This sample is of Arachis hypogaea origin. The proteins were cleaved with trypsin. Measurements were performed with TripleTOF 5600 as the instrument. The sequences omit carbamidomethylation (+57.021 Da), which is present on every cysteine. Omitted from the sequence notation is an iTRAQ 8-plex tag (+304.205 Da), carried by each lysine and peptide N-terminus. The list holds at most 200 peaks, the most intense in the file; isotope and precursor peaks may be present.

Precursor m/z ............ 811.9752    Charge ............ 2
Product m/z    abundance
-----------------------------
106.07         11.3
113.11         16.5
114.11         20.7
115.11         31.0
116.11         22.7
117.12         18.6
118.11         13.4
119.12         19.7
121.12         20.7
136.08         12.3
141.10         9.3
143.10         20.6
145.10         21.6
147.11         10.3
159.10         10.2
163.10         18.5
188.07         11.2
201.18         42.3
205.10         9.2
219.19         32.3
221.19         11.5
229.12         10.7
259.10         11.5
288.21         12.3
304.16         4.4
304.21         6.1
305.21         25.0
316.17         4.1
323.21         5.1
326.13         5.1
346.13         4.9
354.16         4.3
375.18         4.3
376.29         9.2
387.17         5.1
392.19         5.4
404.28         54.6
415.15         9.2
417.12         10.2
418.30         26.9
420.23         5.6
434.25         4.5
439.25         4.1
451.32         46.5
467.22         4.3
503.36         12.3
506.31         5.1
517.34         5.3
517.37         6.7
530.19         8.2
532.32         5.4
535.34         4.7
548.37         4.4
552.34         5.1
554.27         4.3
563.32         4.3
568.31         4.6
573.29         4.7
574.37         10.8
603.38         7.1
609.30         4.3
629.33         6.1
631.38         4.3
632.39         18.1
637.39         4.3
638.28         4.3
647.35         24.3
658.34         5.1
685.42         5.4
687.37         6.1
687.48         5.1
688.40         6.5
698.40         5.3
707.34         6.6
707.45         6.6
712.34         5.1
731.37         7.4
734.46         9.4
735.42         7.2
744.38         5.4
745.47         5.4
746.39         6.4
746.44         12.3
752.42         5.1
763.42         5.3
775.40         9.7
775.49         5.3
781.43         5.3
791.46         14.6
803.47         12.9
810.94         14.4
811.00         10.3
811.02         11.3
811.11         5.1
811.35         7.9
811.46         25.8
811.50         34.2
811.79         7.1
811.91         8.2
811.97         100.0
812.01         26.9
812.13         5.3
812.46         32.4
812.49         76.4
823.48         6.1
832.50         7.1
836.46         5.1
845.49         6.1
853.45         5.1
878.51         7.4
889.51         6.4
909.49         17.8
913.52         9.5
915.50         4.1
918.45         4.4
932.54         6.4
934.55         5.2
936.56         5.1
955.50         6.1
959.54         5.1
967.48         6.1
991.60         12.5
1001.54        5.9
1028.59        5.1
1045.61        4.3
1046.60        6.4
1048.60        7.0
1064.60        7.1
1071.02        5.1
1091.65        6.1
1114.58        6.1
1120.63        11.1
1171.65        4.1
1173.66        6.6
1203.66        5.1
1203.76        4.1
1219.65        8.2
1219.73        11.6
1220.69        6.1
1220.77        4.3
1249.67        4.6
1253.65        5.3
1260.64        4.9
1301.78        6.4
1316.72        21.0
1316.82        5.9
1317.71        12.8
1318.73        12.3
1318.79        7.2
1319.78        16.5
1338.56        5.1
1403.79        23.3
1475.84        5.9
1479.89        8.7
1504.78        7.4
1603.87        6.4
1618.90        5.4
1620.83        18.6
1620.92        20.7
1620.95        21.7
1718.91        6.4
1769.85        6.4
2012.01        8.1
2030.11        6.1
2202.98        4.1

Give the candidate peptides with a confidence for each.
1) VVEISGPWK, 0.99

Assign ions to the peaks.
451.32 is y1, 637.39 is y2, 734.46 is y3, 791.46 is y4, 878.51 is y5, 991.60 is y6, 1120.63 is y7, 404.28 is b1, 503.36 is b2, 632.39 is b3, 745.47 is b4, 832.50 is b5, 376.29 is a1, 803.47 is prec-17^2, 305.21 is tag ion, 113.11 is tag reporter, 114.11 is tag reporter, 115.11 is tag reporter, 116.11 is tag reporter, 117.12 is tag reporter, 118.11 is tag reporter, 119.12 is tag reporter, 121.12 is tag reporter

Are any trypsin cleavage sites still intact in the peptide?
No missed sites.